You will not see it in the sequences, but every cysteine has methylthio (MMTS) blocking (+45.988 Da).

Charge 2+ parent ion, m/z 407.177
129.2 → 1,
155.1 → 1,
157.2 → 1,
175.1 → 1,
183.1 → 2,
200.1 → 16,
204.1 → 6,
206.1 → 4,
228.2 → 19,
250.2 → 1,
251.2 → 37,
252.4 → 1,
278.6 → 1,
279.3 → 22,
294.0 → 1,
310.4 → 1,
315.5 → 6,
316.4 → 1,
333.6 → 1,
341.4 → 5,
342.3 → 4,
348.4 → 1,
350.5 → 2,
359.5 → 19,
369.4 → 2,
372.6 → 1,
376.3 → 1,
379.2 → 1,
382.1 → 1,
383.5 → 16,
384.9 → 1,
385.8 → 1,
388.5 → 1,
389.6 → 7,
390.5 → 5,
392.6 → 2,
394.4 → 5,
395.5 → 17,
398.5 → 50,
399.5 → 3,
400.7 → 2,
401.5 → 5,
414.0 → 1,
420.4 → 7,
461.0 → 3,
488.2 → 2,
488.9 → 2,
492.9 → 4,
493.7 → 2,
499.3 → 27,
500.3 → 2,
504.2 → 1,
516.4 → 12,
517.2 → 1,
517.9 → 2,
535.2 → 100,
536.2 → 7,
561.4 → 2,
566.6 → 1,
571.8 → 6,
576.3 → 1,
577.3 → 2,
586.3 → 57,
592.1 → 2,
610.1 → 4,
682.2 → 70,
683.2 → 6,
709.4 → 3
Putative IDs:
  MFDSEGK (0.99)
Mods: none
Molecular formula: C34H52N8O13S
Calculated mass: 812.3375 Da
Share of listed intensity explained: 52%
Bonds covered: 4 of 6
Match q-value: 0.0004
Observed mass: 812.339 Da
Stretches of unproven order: S4-E5, G6-K7
Explained peaks:
204.1 → y2
251.2 → a2
279.3 → b2
394.4 → b3
398.5 → precursor-H2O^2
420.4 → y4
535.2 → y5
536.2 → y5+i
592.1 → b5-H2O
610.1 → b5
682.2 → y6
683.2 → y6+i

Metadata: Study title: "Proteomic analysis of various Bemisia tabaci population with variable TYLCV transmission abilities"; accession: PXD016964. The sample was obtained from Bemisia tabaci. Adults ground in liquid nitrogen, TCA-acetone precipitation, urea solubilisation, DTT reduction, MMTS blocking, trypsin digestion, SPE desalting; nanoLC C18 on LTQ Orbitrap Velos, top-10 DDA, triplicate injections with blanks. Sample conditions: material: whole adult insects; medium: cotton seedlings. Proteolysis was carried out with trypsin. Instrument = LTQ Orbitrap Velos. Fragment tolerance: 0.5 m/z.